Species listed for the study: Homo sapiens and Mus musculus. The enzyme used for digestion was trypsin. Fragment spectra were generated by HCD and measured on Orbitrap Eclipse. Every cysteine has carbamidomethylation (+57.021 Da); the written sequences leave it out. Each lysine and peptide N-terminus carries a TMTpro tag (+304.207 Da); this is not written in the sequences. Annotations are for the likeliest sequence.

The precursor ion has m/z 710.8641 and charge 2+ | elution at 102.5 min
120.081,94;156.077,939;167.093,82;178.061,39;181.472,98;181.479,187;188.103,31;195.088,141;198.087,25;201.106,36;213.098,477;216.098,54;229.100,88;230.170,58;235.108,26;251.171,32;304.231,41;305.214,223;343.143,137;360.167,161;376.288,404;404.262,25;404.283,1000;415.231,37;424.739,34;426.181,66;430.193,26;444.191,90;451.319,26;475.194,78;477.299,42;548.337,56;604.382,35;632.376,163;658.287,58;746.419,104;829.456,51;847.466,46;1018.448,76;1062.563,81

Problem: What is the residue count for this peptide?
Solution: Residues: 10.

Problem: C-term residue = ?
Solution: H = histidine.

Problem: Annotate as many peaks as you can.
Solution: [(156.077, "y1 +H"), (213.098, "y2 +G"), (360.167, "y3 +F"), (475.194, "y4 +D"), (404.283, "b1 +V"), (632.376, "b3 +PM"), (746.419, "b4 +N"), (847.466, "b5 +T"), (195.088, "y2-18"), (829.456, "b5-18"), (376.288, "a1"), (604.382, "a3"), (188.103, "internal NT-28"), (198.087, "internal NT-18"), (201.106, "internal PM-28"), (216.098, "internal NT"), (229.100, "internal PM"), (343.143, "internal PMN"), (430.193, "internal NTVD"), (444.191, "internal PMNT"), (658.287, "internal PMNTVD"), (120.081, "imm. F"), (305.214, "cleaved tag")]

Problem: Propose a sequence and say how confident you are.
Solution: {"VPMNTVDFGH": 0.99}